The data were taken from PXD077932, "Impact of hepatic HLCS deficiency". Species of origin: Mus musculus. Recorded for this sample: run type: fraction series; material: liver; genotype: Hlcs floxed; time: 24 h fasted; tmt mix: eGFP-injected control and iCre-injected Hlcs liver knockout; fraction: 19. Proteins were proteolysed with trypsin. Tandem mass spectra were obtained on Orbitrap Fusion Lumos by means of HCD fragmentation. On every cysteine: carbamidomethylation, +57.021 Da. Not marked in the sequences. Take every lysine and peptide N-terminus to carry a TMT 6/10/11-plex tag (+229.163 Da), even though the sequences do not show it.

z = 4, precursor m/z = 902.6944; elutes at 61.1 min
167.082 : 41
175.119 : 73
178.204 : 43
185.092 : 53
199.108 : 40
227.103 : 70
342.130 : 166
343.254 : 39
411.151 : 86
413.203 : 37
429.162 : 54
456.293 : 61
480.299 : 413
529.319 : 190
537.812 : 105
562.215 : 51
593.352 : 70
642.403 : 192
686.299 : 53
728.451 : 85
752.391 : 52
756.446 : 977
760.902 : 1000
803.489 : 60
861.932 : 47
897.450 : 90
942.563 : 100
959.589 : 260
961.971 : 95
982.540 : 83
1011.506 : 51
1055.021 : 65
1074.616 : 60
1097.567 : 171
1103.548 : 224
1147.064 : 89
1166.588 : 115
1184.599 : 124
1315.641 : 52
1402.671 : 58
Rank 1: IGELNPEDSMSPSVEASDPYADDPIRHPALR
Estimated probability: 99%
Modified residues: only the fixed ones | Molecular formula: C152[13C]4H244N41[15N]O54S | Mass error: +0.6 ppm | From protein: Sulfite oxidase, mitochondrial (Suox, Q8R086) | Position in protein: 158-188 | Taxon: Mus musculus
Peak labels:
167.082 : 41 <int SP-18>
175.119 : 73 <y1>
178.204 : 43 <none>
185.092 : 53 <int SP>
199.108 : 40 <int PE-28>
227.103 : 70 <int PE>
342.130 : 166 <int PED>
343.254 : 39 <b1>
411.151 : 86 <none>
413.203 : 37 <int PSVE>
429.162 : 54 <int PEDS>
456.293 : 61 <y4>
480.299 : 413 <y8^2>
529.319 : 190 <b3>
537.812 : 105 <y9^2>
562.215 : 51 <int PYADD>
593.352 : 70 <y5>
642.403 : 192 <b4>
686.299 : 53 <none>
728.451 : 85 <a5>
752.391 : 52 <y13-17^2>
756.446 : 977 <b5>
760.902 : 1000 <y13^2>
803.489 : 60 <none>
861.932 : 47 <y15^2>
897.450 : 90 <y16^2>
942.563 : 100 <y8-17>
959.589 : 260 <y8>
961.971 : 95 <y17^2>
982.540 : 83 <b7>
1011.506 : 51 <y18^2>
1055.021 : 65 <y19^2>
1074.616 : 60 <y9>
1097.567 : 171 <b8>
1103.548 : 224 <y20^2>
1147.064 : 89 <y21^2>
1166.588 : 115 <b9-18>
1184.599 : 124 <b9>
1315.641 : 52 <b10>
1402.671 : 58 <b11>